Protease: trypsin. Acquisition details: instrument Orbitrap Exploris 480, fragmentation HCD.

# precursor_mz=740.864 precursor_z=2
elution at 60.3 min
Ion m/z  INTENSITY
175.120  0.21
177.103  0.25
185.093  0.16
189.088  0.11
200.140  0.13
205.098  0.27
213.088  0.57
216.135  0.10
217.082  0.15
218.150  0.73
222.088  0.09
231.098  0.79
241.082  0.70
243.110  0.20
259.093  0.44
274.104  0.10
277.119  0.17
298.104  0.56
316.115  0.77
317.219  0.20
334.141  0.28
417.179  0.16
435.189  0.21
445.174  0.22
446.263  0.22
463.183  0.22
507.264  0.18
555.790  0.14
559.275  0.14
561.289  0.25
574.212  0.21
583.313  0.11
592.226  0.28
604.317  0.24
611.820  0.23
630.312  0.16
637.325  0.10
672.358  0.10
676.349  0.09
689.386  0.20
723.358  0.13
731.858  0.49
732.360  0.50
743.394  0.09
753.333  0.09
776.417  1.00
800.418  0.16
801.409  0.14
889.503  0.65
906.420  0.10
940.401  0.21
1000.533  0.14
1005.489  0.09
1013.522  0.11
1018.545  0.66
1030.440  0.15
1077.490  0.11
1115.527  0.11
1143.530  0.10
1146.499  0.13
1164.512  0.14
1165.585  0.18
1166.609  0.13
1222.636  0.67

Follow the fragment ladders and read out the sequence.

Charge 2+ and m/z 740.864 put the neutral mass of the precursor at 1479.713 Da.

y series, reading in from the C-terminus, initial value water plus a proton (19.018):
y2 218.150: +199.132 = a gap (could be A + K, in either order)
y3 317.219: +99.069 = V
y4 446.263: +129.044 = E
y5 561.289: +115.026 = D
y6 689.386: +128.097 = K
y7 776.417: +87.031 = S
y8 889.503: +113.086 = L/I
y9 1018.545: +129.042 = E
y11 1222.636: +204.091 = a gap (could be F + G, in either order)
Taking the last y ion from MH+ leaves 258.08 = perhaps E + E

The b ladder begins at 1.007 (a proton) and is read from the N-terminus:
b2 259.093: +258.086 = perhaps E + E
b3 316.115: +57.022 = G
b4 463.183: +147.068 = F
b5 592.226: +129.043 = E
b? 1164.512: +572.286 = unidentified residues
What remains between the final b ion and the whole peptide (MH+, less water)? 298.20 = unidentified residues

From these steps alone: [258.086 Da]GFELSKDEV[199.132 Da]. I and L are not distinguished.

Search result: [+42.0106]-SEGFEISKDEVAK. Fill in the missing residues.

258.086 Da is [+42.0106]-SE, whose residues add up to 258.085.
199.132 Da is AK, whose residues add up to 199.132.
Calculated mass 1479.709 Da; observed 1479.713 Da.

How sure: 85%
Interpreted peaks: 177.103 is internal GF-CO, 200.140 is y2-H2O+, 205.098 is internal GF, 216.135 is internal SK, 218.150 is y2+, 231.098 is a2+, 241.082 is b2-H2O+, 259.093 is b2+, 277.119 is internal FE, 298.104 is b3-H2O+, 316.115 is b3+, 317.219 is y3+, 334.141 is internal EGF, 435.189 is a4+, 445.174 is b4-H2O+, 446.263 is y4+, 463.183 is b4+, 561.289 is y5+, 574.212 is b5-H2O+, 583.313 is y10++, 592.226 is b5+, 611.820 is y11++, 672.358 is y6-NH3+, 676.349 is y12++, 689.386 is y6+, 731.858 is prec-H2O++, 732.360 is prec-H2O++ M+1, 776.417 is y7+, 889.503 is y8+, 1000.533 is y9-H2O+, 1018.545 is y9+, 1146.499 is b10-H2O+, 1164.512 is b10+, 1222.636 is y11+